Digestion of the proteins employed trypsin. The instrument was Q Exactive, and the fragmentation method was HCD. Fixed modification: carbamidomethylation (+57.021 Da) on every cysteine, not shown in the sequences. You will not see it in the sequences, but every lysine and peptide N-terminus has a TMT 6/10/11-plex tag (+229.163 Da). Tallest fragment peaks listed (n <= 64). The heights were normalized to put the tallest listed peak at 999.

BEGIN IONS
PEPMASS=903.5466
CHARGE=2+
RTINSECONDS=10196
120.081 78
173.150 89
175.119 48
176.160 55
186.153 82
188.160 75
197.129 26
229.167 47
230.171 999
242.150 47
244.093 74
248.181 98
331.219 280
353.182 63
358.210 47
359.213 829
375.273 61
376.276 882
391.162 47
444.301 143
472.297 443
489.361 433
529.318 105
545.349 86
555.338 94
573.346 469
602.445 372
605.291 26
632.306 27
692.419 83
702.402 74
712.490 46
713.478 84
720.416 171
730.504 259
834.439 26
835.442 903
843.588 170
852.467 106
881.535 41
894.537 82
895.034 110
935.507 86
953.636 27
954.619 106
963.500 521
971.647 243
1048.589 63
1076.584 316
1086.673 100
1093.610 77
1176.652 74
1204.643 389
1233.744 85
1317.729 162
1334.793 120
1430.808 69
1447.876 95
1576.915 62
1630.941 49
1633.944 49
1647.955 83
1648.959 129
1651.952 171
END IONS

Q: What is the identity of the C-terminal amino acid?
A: Lysine, symbol K.

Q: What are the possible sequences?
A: ELTFDQLQLLK
How sure: 99%
Other candidates: none

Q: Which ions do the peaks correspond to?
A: 230.17 tag ion | 835.44 b5 | 376.28 y1 | 359.21 b1 | 963.50 b6 | 573.35 b3 | 472.30 b2 | 489.36 y2 | 1204.64 b8 | 602.45 y3 | 1076.58 b7 | 331.22 a1 | 730.50 y4 | 971.65 y6 | 720.42 b4 | 843.59 y5 | 1317.73 b9 | 444.30 a2 | 1334.79 y9 | 895.03 parent-17(2+) | 954.62 y6-17 | 1086.67 y7 | 1447.88 y10 | 555.34 b3-18 | 935.51 a6 | 545.35 a3 | 1233.74 y8 | 713.48 y4-17 | 692.42 a4 | 894.54 parent-18(2+) | 120.08 Imm-F | 244.09 int. DQ | 702.40 b4-18 | 1176.65 a8 | 1430.81 b10 | 1048.59 a7 | 242.15 int. QL | 391.16 int. FDQ | 712.49 y4-18

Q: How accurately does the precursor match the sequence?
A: Compared with the calculated m/z (903.5425), the error amounts to +4.5 ppm.

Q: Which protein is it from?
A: Glycerophosphocholine phosphodiesterase GPCPD1 (GPCPD1, Q9NPB8), residues 399 to 409.

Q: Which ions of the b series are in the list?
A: b1, b2, b3, b4, b5, b6, b7, b8, b9 and b10.